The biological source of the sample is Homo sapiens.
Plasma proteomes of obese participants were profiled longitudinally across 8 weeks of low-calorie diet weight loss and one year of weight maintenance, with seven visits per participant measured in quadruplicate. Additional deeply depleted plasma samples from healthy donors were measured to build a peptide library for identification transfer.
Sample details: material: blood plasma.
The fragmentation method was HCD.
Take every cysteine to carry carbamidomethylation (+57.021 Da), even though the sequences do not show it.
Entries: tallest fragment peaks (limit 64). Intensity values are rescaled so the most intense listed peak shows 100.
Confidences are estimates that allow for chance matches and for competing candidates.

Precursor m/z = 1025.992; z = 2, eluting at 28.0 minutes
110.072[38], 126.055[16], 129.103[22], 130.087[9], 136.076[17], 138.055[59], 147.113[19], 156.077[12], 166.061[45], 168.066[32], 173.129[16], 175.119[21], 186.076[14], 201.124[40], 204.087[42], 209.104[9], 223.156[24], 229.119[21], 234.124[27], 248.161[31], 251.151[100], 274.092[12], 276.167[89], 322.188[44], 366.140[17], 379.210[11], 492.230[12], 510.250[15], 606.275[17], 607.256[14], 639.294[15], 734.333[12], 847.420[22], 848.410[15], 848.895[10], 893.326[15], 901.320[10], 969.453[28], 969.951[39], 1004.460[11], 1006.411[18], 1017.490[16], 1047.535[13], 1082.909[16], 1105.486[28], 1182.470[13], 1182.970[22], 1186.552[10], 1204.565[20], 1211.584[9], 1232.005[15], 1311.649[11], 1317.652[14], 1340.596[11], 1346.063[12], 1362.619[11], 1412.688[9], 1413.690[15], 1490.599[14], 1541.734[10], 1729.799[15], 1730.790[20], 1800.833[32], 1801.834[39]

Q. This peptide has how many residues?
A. The peptide has 18 residues.

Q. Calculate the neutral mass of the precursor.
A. Taking the proton mass 1.00728 off the m/z and then multiplying by 2 gives 2049.969 Da.

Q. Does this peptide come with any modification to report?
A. No.

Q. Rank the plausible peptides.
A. IHAGMETTYTVLQNEDTK 0.99

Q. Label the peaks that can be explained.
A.
m/z 110.07: H immonium
m/z 129.10: y1-H2O
m/z 130.09: y1-NH3
m/z 136.08: Y immonium
m/z 147.11: y1
m/z 173.13: int. TV-CO
m/z 201.12: int. TV
m/z 209.10: int. HA
m/z 223.16: a2
m/z 248.16: y2
m/z 251.15: b2
m/z 322.19: b3
m/z 379.21: b4
m/z 492.23: y4
m/z 510.25: b5
m/z 606.28: y5
m/z 639.29: b6
m/z 734.33: y6
m/z 847.42: y7
m/z 969.45: y17++
m/z 969.95: y17++ 13C
m/z 1004.46: b9
m/z 1047.54: y9
m/z 1186.55: b11-H2O
m/z 1204.57: b11
m/z 1311.65: y11
m/z 1317.65: b12
m/z 1412.69: y12
m/z 1413.69: y12 13C
m/z 1541.73: y13
m/z 1729.80: y15
m/z 1730.79: y15 13C
m/z 1800.83: y16
m/z 1801.83: y16 13C

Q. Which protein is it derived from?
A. Ceruloplasmin (CP, P00450), residues 1046 to 1063.